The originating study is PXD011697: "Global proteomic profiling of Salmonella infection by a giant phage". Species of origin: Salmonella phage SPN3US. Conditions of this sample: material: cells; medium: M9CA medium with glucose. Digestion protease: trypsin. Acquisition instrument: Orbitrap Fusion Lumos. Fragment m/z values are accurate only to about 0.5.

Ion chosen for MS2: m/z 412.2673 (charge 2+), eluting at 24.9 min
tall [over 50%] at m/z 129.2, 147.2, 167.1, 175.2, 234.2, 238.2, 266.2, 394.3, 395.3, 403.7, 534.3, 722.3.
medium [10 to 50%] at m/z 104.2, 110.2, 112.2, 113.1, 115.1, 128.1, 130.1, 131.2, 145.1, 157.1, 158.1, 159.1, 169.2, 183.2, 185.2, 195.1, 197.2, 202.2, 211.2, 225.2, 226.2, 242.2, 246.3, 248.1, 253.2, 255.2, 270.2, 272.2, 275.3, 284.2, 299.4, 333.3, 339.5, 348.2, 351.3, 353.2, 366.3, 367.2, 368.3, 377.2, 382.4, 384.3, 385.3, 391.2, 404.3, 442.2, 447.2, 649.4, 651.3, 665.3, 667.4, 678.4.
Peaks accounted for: 157.1 -> y1-H2O | 175.2 -> y1 | 246.3 -> y2 | 348.2 -> y6++ | 382.4 -> b3 | 403.7 -> precursor-H2O++ | 442.2 -> y4 | 649.4 -> b6
Candidates:
- KPRPVAR | highly likely, 90%
Modifications: none
Elemental formula: C36H66N14O8
Theoretical neutral mass: 822.5188 Da
Precursor mass error: +1.5 ppm
Intensity explained: 15%
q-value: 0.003
Measured neutral mass: 822.520 Da
Order taken from the database: P2-R3, P4-V5